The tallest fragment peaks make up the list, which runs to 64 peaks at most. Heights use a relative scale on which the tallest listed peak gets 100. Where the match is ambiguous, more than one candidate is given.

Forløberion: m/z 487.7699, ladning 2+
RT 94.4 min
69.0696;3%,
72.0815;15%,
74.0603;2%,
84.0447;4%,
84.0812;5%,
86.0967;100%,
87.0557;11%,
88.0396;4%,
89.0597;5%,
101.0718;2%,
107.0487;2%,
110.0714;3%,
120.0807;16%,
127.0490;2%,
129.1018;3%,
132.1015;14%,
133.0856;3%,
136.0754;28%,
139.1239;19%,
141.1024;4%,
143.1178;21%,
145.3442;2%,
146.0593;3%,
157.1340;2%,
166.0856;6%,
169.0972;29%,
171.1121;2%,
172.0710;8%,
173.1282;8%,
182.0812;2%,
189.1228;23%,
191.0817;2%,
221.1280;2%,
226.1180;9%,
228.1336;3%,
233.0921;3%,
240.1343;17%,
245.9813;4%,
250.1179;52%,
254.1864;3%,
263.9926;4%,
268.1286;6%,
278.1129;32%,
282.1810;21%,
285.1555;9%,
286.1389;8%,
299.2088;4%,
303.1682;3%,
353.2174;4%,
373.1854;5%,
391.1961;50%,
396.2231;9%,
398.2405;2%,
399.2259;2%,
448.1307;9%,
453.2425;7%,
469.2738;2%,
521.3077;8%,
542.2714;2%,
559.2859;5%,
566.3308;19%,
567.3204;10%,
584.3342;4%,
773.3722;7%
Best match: NYLPAINGI, probability 0.99
PTMs: none
Theoretical neutral mass: 973.5233 Da
Precursor error: +2.0 ppm
Explained intensity: 63%
Cleavages seen: 6 of 8
Neutral mass: 973.525 Da
Marked peaks: 132.1015 is y1 | 189.1228 is y2 | 303.1682 is y3 | 584.3342 is y6 | 278.1129 is b2 | 391.1961 is b3 | 559.2859 is b5 | 171.1121 is y2-H2O | 285.1555 is y3-H2O | 286.1389 is y3-NH3 | 398.2405 is y4-H2O | 399.2259 is y4-NH3 | 373.1854 is b3-H2O | 87.0557 is a1 | 250.1179 is a2 | 141.1024 is internal PA-CO | 169.0972 is internal PA | 172.0710 is internal NG | 228.1336 is internal IN | 282.1810 is internal LPA | 396.2231 is internal PAIN | 453.2425 is internal PAING | 86.0967 is imm L/I | 136.0754 is imm Y

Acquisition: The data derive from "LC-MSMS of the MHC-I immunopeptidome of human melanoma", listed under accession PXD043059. The analysed material came from Homo sapiens. Measurement was carried out with no protease digestion. The experiment used orbitrap as its mass spectrometer.